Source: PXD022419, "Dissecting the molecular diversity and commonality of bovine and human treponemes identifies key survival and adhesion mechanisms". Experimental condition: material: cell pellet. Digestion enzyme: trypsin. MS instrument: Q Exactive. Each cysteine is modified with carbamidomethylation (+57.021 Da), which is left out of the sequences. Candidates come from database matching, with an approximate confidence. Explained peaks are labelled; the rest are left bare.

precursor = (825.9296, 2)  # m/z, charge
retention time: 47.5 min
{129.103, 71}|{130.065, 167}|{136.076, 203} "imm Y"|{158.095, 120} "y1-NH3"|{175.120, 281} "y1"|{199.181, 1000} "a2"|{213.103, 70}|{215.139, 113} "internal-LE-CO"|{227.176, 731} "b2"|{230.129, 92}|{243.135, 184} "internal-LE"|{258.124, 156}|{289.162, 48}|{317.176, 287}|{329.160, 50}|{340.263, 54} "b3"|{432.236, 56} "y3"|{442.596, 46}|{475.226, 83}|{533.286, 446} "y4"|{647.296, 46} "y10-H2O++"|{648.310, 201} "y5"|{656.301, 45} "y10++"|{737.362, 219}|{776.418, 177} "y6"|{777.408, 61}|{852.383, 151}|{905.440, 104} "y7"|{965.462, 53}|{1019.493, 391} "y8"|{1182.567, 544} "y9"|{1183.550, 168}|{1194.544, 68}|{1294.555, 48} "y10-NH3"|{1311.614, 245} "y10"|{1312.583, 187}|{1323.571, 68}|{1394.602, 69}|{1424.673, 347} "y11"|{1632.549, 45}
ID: LILEYNEKDTWAR
Assignment confidence: high
Error: +2.0 ppm
Share of listed intensity explained: 71%
Bonds covered: 10 of 12
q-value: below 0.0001
Protein: Transcription elongation factor GreA (greA, A0A0B7GV08)
Protein positions: 248-260
Apparently also in the isolation window: WAAENDIDYVGENR/2 at m/z 826.37, with 258.12 b2, 289.16 y2, 329.16 b3, 475.23 y4, 737.36 y6, 852.38 y7, 1194.54 y10